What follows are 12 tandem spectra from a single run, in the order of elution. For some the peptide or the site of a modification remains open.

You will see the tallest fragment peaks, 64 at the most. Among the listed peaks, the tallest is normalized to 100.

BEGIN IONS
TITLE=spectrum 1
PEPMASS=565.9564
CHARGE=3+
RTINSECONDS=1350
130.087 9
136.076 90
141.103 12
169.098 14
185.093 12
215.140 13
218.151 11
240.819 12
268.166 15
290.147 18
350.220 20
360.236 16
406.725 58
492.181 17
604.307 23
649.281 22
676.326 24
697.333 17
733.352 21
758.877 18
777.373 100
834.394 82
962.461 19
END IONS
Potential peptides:
#1 VKELTYQTEE[Carbamidomethyl]DRK - 15%
#2 VKELTYQTEED[Carbamidomethyl]RK - 10%
#3 VKELTYQTEEDRK[Carbamidomethyl] - 5%
Peak assignments (first sequence): imm. Y at 136.076, y(6) at 834.394, y(4) at 604.307, y(5) at 733.352, y(7) at 962.461, b(11) 2+ at 697.333, internal-LT at 215.140, y(1)-NH3 at 130.087

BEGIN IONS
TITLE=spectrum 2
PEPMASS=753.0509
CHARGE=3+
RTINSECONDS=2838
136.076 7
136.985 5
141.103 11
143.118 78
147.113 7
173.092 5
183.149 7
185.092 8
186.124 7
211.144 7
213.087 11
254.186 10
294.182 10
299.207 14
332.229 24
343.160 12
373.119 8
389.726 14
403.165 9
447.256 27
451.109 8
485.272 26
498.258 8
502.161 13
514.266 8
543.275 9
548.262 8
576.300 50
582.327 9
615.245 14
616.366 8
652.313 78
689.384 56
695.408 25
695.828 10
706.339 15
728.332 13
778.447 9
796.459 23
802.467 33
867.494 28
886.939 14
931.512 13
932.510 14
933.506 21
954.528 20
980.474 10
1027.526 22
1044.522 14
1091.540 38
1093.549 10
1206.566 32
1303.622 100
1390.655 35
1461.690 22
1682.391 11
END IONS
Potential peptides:
#1 [Carbamidomethyl]-LKGEPLTASPDC[Carbamidomethyl]EIIEDGKK - 70%
Peak assignments: y(11) at 1303.622, y(11) 2+ at 652.313, a(1) at 143.118, y(6) at 689.384, y(5) at 576.300, y(9) at 1091.540, y(12) at 1390.655, y(7) at 802.467, y(10) at 1206.566, b(8) at 867.494, y(4) at 447.256, b(4) at 485.272, b(6) at 695.408, y(3) at 332.229, b(7) at 796.459, y(13) at 1461.690, b(9) at 954.528, b(7)-H2O 2+ at 389.726, y(8) isotope at 932.510, y(16) 2+ at 886.939, internal-PDC[Carbamidomethyl]EI at 615.245, b(2) at 299.207, internal-PDC[Carbamidomethyl]E at 502.161, internal-PDC[Carbamidomethyl]EII at 728.332, y(8) at 931.512, internal-PD at 213.087, b(2)-H2O 2+ at 141.103, y(12) 2+ at 695.828, internal-C[Carbamidomethyl]EI at 403.165, b(7)-H2O at 778.447, b(5) at 582.327, internal-SP at 185.092, internal-PDC[Carbamidomethyl] at 373.119, internal-PL-CO at 183.149, internal-KG at 186.124, y(1) at 147.113, internal-PL at 211.144, internal-TA at 173.092

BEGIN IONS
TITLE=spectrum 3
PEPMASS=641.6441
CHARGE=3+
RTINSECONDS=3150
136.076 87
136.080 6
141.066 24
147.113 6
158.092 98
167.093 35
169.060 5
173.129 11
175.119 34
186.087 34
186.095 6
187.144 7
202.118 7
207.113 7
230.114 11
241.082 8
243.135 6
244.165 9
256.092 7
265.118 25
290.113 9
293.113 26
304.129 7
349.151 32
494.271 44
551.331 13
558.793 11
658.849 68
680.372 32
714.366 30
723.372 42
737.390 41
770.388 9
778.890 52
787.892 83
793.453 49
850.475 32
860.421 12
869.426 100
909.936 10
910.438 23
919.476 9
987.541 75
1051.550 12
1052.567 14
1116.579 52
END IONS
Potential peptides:
#1 NAYEESLEH[Carbamidomethyl]LETFKR - 65%
#2 NAYEESLEHLE[Carbamidomethyl]TFKR - 10%
Peak assignments (first sequence): y(13) 2+ at 869.426, a(2) at 158.092, imm. Y at 136.076, y(12) 2+ at 787.892, y(7) at 987.541, y(10) 2+ at 658.849, y(8) at 1116.579, y(12)-H2O 2+ at 778.890, y(6) at 793.453, y(7) 2+ at 494.271, y(11) 2+ at 723.372, y(1) at 175.119, b(2) at 186.087, y(5) at 680.372, b(3) at 349.151, y(11)-H2O 2+ at 714.366, internal-YE at 293.113, internal-YE-CO at 265.118, y(4) at 551.331, y(13)-H2O 2+ at 860.421, y(8) 2+ at 558.793, internal-LE at 243.135, b(2)-NH3 at 169.060

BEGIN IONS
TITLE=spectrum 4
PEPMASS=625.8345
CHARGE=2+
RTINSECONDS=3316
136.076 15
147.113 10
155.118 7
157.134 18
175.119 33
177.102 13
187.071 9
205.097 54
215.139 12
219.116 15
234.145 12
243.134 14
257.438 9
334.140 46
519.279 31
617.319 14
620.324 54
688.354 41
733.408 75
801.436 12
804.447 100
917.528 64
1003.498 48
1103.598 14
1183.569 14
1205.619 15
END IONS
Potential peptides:
#1 FGELALTK[Formyl]ESK - 90%
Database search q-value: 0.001; Protein match: Trifunctional enzyme subunit alpha, mitochondrial (Hadha, Q8BMS1); Protein positions: 327-337; Species: Mus musculus
Peak assignments: y(7) at 804.447, y(6) at 733.408, y(8) at 917.528, y(5) at 620.324, b(2) at 205.097, b(3) at 334.140, y(4) at 519.279, internal-EL at 243.134, parent-NH3 2+ at 617.319, y(10) at 1103.598, a(2) at 177.102, internal-LT at 215.139, y(2) at 234.145, y(1) at 147.113, internal-GE at 187.071

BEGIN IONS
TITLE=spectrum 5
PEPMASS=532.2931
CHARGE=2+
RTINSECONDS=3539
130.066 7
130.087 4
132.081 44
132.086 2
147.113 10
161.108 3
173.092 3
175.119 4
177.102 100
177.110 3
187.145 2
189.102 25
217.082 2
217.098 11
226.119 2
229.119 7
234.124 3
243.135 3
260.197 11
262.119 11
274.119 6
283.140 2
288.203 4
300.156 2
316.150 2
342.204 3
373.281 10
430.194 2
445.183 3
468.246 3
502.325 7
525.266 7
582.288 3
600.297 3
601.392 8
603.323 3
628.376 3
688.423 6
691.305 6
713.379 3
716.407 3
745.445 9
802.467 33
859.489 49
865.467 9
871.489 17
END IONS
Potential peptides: no reliable match

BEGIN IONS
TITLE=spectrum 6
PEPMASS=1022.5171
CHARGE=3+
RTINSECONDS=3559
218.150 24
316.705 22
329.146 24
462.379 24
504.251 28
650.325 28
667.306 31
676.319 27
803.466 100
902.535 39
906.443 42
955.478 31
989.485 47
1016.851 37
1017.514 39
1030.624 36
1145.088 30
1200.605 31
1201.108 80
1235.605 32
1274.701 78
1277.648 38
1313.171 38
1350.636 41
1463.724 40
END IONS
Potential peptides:
#1 ALQEAHQQTLDDLQAEEDKVNTLTK[Formyl]AK - 25%
#2 ALQEAHQQTLDDLQAEEDKVNT[Formyl]LTKAK - 5%
#3 ALQEAHQQTLDDLQAEEDKVNTLT[Formyl]KAK - 5%
Peak assignments (first sequence): y(7) at 803.466, y(11) at 1274.701, b(9)-H2O at 989.485, b(8) at 906.443, b(12) at 1350.636, b(13) at 1463.724, y(8) at 902.535, parent-NH3 3+ at 1016.851, y(9) at 1030.624, b(11) at 1235.605, b(12)-NH3 2+ at 667.306, b(9) 2+ at 504.251, b(6) at 650.325, internal-QEA at 329.146, y(2) at 218.150

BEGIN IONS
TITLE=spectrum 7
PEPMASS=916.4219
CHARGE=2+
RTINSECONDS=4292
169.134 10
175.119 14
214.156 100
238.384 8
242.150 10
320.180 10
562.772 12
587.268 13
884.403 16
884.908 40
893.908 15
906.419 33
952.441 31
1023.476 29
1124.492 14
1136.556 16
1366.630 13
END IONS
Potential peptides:
#1 [Carbamidomethyl]-AISEELDHALNDM[Oxidation]TSI - 35%
Peak assignments: a(2) at 214.156, b(8) at 952.441, b(9) at 1023.476, b(10) at 1136.556, b(5) at 587.268, b(2) at 242.150, y(3) at 320.180

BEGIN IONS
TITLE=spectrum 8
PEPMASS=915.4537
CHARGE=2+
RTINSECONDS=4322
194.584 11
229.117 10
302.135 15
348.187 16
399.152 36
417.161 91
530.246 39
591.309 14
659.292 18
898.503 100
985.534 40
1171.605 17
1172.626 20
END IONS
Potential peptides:
#1 [Formyl]-SSVDLEWSPPLKDGGSK - 85%
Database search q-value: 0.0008; Protein match: Titin (Ttn, A2ASS6); Protein positions: 18224-18240; Species: Mus musculus
Peak assignments: y(9) at 898.503, b(4) at 417.161, y(10) at 985.534, b(5) at 530.246, b(4)-H2O at 399.152, b(6) at 659.292, y(11) at 1171.605, y(4) at 348.187, b(3) at 302.135, y(6) at 591.309, internal-DL at 229.117

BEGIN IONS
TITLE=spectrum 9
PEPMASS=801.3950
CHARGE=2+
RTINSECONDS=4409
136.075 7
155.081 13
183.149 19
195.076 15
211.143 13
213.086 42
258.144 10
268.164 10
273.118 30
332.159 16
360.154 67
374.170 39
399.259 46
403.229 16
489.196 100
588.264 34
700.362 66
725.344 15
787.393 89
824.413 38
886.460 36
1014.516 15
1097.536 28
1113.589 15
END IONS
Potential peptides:
#1 [Formyl]-SPFEVQVSPEAGAQK - 90%
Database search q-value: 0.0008; Protein match: Filamin-C (Flnc, Q8VHX6); Protein positions: 560-574; Species: Mus musculus
Peak assignments: b(4) at 489.196, y(8) at 787.393, b(3) at 360.154, y(7) at 700.362, b(2) at 213.086, internal-PFE at 374.170, y(9) at 886.460, b(5) at 588.264, y(4) at 403.229, a(3) at 332.159, y(11) at 1113.589, y(10) at 1014.516, b(2)-H2O at 195.076, y(2)-NH3 at 258.144

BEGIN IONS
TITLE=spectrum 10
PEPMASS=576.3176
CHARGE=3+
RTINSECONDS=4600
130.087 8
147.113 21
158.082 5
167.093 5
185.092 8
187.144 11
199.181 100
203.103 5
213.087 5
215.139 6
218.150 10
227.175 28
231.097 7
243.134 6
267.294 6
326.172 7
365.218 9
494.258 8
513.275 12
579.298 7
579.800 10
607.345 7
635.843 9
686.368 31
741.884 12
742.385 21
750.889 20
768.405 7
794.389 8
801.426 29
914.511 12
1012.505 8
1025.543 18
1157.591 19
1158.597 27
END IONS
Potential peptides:
#1 LLETIDQLH[Carbamidomethyl]LEFAK - 90%
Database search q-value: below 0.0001; Protein match: Alpha-actinin-2 (Actn2, Q9JI91); Protein positions: 510-523; Species: Mus musculus
Peak assignments: a(2) at 199.181, y(11) 2+ at 686.368, y(6) at 801.426, b(2) at 227.175, y(1) at 147.113, y(12)-H2O 2+ isotope at 742.385, y(12) 2+ at 750.889, y(9) at 1157.591, y(8)-NH3 at 1025.543, y(8)-NH3 2+ at 513.275, y(12)-H2O 2+ at 741.884, y(7) at 914.511, internal-TI-CO at 187.144, y(2) at 218.150, y(9) 2+ isotope at 579.800, y(3) at 365.218, y(10) 2+ at 635.843, y(1)-NH3 at 130.087, y(4) at 494.258, y(5) at 607.345, y(9) 2+ at 579.298, internal-ET at 231.097, internal-LE at 243.134, internal-TI at 215.139, internal-ET-CO at 203.103, internal-ET-H2O at 213.087

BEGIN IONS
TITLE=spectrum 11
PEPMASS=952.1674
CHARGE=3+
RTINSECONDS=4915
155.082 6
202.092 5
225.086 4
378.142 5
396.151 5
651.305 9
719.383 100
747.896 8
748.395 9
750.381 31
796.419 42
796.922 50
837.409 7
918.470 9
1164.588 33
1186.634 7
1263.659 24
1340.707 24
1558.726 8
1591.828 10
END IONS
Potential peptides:
#1 EEHVK[Formyl]VSVLDVPGPPGPIEISNVSAEK - 40%
Peak assignments: y(14) 2+ at 719.383, y(16) 2+ isotope at 796.922, y(16) 2+ at 796.419, b(10) at 1164.588, b(6) at 750.381, y(13) at 1340.707, b(11) at 1263.659, y(16) at 1591.828, b(5) at 651.305, y(15) 2+ isotope at 748.395, b(8)-H2O at 918.470, y(15) 2+ at 747.896, y(11) at 1186.634, b(7) at 837.409, internal-PG at 155.082, b(3) at 396.151, b(3)-H2O at 378.142

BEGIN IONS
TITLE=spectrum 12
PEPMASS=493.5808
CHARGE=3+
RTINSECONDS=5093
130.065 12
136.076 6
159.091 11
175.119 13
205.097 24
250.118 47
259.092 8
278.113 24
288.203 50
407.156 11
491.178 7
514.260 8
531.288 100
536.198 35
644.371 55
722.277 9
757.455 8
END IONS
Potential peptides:
#1 [Carbamidomethyl]-GYEEWLLNEIR - 75%
Peak assignments: y(4) at 531.288, y(5) at 644.371, y(2) at 288.203, a(2) at 250.118, b(4) at 536.198, b(2) at 278.113, y(1) at 175.119, imm. W at 159.091, b(3) at 407.156, b(5) at 722.277, internal-EE at 259.092, y(6) at 757.455, y(4)-NH3 at 514.260, imm. Y at 136.076

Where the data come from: The sample under study is from Mus musculus. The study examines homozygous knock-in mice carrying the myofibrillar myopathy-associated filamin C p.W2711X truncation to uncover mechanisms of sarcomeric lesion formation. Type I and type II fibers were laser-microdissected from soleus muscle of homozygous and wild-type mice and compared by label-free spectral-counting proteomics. Proteins were proteolysed with trypsin. The instrument used was Q Exactive.